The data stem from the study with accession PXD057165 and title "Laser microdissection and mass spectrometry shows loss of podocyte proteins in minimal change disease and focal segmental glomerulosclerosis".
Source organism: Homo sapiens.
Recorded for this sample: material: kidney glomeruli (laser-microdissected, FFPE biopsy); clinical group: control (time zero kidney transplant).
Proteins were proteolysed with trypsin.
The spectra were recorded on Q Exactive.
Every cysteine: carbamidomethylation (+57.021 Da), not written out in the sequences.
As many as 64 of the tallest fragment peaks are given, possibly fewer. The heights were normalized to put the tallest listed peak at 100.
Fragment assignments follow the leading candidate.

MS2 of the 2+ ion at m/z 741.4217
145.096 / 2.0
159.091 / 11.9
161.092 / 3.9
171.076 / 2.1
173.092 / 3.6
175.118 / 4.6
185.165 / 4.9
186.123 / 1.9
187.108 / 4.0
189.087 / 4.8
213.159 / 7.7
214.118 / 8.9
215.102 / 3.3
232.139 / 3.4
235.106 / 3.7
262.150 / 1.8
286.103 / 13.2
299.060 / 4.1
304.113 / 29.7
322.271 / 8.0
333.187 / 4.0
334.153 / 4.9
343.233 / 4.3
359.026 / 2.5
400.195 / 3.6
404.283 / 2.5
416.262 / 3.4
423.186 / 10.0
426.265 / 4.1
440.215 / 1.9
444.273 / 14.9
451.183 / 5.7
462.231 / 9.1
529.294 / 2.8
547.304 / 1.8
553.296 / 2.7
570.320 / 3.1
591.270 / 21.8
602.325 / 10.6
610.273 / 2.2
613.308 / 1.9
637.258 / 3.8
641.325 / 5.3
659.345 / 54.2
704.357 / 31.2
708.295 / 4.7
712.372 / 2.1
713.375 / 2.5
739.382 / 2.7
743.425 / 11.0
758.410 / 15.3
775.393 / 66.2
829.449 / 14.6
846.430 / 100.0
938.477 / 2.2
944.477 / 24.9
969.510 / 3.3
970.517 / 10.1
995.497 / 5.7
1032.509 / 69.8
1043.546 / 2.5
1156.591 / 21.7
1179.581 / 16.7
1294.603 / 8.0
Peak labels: 343.233: y3; 529.294: y5; 970.517: y9; 1156.591: y10; 213.159: b2; 185.165: a2; 159.091: W immonium
Interpretation: VLIWNLDVGEPVK
Confidence: good, 90%
Modified residues: none | Formula: C70H112N16O19 | Error: -0.1 ppm | Explained intensity: 9% | Cleavages seen: 5 of 12 | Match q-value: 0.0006 | Protein: Coronin-2B (CORO2B, Q9UQ03) | Position in protein: 162-174 | Measured neutral mass: 1480.829 Da